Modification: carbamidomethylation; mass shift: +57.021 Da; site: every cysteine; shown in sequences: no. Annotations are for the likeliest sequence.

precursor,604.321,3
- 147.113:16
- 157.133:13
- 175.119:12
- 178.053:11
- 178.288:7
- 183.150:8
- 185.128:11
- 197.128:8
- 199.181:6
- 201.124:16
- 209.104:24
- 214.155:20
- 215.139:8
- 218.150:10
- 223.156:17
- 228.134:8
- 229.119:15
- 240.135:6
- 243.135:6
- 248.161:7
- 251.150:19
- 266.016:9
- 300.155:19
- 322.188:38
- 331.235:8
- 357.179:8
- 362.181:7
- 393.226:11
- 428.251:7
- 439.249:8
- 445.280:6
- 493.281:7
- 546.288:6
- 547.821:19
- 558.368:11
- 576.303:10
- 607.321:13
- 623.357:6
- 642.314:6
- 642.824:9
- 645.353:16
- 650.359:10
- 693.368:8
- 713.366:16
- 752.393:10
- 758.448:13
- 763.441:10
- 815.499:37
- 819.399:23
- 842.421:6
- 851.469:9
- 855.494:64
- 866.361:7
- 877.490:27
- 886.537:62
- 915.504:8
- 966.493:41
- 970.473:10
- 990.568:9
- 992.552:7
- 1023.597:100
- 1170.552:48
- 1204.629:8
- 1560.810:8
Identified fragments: 175.12 y1 | 546.29 y4 | 645.35 y5 | 758.45 y6 | 855.49 y7 | 428.25 y7²⁺ | 992.55 y8 | 1204.63 y10 | 1560.81 y13 | 251.15 b2 | 493.28 b4 | 607.32 b5 | 819.40 b7 | 362.18 b3-H2O | 223.16 a2 | 357.18 EIN internal
Peptide call: HLEINPDHPIVET[Formyl]LR (prob. 85%)
Modified residues: formylation on T13
Chemical formula: C80H127N23O25
Source protein: Heat shock protein HSP 90-beta (Hsp90ab1, P11499)
Location: 625-639
Organism: Mus musculus
Stretches of unproven order: H1-L2, E3-I4, P6-D7, E12-L14

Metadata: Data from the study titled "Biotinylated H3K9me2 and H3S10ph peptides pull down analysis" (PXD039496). The material is from Mus musculus. Experimental condition: strain: EGFP-SSC cell line; material: spermatogonial stem cell lysate; treatment: H3K9me2 peptide bait; time: 48 h differentiation co-culture; extract: biotin-streptavidin peptide pull-down, on-bead digest. Digestion protease: trypsin. The measurements were made on Orbitrap Fusion Lumos. Fragment m/z values are singly charged equivalents where a charge could be assigned, and as recorded otherwise.